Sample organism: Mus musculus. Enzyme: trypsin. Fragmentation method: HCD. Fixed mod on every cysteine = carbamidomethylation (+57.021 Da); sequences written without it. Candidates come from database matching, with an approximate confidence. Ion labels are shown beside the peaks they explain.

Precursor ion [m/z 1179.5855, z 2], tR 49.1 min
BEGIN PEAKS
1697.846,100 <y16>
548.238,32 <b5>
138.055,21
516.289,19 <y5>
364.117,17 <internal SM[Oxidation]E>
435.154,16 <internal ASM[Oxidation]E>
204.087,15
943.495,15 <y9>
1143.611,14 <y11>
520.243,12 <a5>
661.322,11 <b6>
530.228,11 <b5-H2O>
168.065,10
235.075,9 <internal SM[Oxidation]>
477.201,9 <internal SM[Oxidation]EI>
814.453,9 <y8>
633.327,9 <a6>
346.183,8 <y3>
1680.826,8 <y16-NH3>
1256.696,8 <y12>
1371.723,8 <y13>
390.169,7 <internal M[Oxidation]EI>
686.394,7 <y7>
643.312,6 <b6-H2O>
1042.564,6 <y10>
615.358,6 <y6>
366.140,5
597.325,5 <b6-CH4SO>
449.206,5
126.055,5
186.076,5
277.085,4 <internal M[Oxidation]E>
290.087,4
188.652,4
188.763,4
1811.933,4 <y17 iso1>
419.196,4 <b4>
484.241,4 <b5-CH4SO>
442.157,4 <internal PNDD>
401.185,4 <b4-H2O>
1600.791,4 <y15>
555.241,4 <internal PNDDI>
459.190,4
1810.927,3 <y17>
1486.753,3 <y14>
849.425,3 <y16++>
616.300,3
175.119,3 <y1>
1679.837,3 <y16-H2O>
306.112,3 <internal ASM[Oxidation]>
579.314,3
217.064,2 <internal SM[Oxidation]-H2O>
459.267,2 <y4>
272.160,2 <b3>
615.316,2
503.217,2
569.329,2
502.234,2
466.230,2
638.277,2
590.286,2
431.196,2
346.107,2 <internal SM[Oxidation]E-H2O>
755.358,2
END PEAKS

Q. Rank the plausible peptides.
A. IASM[Oxidation]EIPNDDITVEQAVGLGNR - confident

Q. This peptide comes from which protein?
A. Leukemia inhibitory factor receptor (Lifr, P42703), residues 616 to 637.

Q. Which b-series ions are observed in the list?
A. b3, b4, b5 and b6.

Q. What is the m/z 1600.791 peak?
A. m/z 1600.791: y15, the last 15 residues (NDDITVEQAVGLGNR), charge 1+.